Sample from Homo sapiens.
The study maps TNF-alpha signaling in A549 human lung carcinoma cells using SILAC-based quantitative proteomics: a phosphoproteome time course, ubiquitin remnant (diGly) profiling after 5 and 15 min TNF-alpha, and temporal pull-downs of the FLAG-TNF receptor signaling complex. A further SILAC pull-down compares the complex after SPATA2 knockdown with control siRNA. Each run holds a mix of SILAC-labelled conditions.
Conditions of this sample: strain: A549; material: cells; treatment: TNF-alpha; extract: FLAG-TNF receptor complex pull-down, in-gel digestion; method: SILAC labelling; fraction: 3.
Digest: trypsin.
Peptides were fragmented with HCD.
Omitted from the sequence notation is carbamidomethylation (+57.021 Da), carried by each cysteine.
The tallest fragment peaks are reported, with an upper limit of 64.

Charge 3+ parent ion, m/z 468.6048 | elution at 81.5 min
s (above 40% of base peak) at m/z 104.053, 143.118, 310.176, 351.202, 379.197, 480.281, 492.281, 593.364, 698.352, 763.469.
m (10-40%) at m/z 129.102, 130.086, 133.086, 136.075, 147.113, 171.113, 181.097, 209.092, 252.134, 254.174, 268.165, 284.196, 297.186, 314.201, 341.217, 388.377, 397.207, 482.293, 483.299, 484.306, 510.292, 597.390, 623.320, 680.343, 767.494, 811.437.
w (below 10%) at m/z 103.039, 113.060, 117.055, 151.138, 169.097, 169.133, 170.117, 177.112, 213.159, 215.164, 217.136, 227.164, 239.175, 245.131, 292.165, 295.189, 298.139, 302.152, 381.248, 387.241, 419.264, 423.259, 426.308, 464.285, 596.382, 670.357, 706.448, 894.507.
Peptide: EPAVLMGILGIYK 0.99
Modified residues: none; Mass error: +2.2 ppm; Backbone bonds with an ion: 10 of 12; Measured neutral mass: 1402.793 Da
Explained peaks:
- 104.053: immonium M
- 129.102: y_1-18
- 130.086: y_1-17
- 136.075: immonium Y
- 143.118: internal-AV-28
- 147.113: y_1
- 169.097: internal-PA
- 171.113: internal-AV
- 209.092: b_2-18
- 213.159: internal-VL
- 217.136: internal-LM-28
- 245.131: internal-LM
- 268.165: internal-PAV
- 284.196: internal-AVL
- 292.165: y_2-18
- 297.186: y_5^2+
- 298.139: b_3
- 302.152: internal-LMG
- 310.176: y_2
- 341.217: internal-GILG
- 379.197: b_4-18
- 381.248: internal-PAVL
- 397.207: b_4
- 423.259: y_3
- 480.281: y_4
- 482.293: a_5
- 492.281: b_5-18
- 510.292: b_5
- 593.364: y_5
- 623.320: b_6-18
- 670.357: a_7
- 680.343: b_7-18
- 698.352: b_7
- 706.448: y_6
- 763.469: y_7
- 811.437: b_8
- 894.507: y_8